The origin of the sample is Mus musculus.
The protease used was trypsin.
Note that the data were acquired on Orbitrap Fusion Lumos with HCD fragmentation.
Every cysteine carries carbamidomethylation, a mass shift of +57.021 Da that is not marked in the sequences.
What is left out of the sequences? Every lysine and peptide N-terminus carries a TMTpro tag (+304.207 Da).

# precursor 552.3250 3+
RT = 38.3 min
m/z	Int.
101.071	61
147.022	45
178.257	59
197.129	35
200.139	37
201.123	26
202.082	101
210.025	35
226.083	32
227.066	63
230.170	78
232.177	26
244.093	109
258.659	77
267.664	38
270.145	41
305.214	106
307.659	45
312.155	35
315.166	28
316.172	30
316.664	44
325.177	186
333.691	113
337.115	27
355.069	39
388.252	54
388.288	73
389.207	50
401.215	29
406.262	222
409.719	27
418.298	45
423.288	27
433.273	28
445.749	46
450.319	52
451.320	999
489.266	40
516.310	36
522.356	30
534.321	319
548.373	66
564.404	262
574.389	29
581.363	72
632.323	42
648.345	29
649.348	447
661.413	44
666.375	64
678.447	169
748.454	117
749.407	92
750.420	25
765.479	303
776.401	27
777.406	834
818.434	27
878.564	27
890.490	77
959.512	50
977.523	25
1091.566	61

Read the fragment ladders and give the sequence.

Precursor record: m/z 552.3250 | charge 3+ | neutral mass 1653.953 Da.

y ladder as read from the C-terminus, with water plus a proton (19.018) as the base:
y1 451.320: +432.302 = K(+304.21)
y2 564.404: +113.084 = L/I
y3 678.447: +114.043 = N
y4 765.479: +87.032 = S
y5 878.564: +113.085 = L/I
Subtract the last y ion from the whole peptide (MH+): 776.40 = residues left unassigned

The b ladder begins at 1.007 (a proton) and is read from the N-terminus:
b1 406.262: +405.255 = T with the terminal +304.21
b2 534.321: +128.059 = Q
b3 649.348: +115.027 = D
b4 777.406: +128.058 = Q
b5 890.490: +113.084 = L/I
b6 977.523: +87.033 = S
b7 1091.566: +114.043 = N
From: last b ion; to: whole peptide (MH+ - H2O); difference: 545.38 = a gap that could be K(+304.21) + L/I

Answer: the peptide is TQDQISNIK, with calculated mass 1653.955 Da. The masses do not tell L from I, so that choice is not read from the ladders.

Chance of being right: 99%
Fragment matches:
m/z 101.071: immonium Q
m/z 201.123: internal IS
m/z 202.082: internal SN
m/z 244.093: internal QD
m/z 305.214: intact tag
m/z 315.166: internal ISN
m/z 406.262: b1
m/z 451.320: y1
m/z 516.310: b2-H2O
m/z 534.321: b2
m/z 564.404: y2
m/z 632.323: b3-NH3
m/z 649.348: b3
m/z 678.447: y3
m/z 748.454: y4-NH3
m/z 749.407: a4
m/z 765.479: y4
m/z 777.406: b4
m/z 878.564: y5
m/z 890.490: b5
m/z 959.512: b6-H2O
m/z 977.523: b6
m/z 1091.566: b7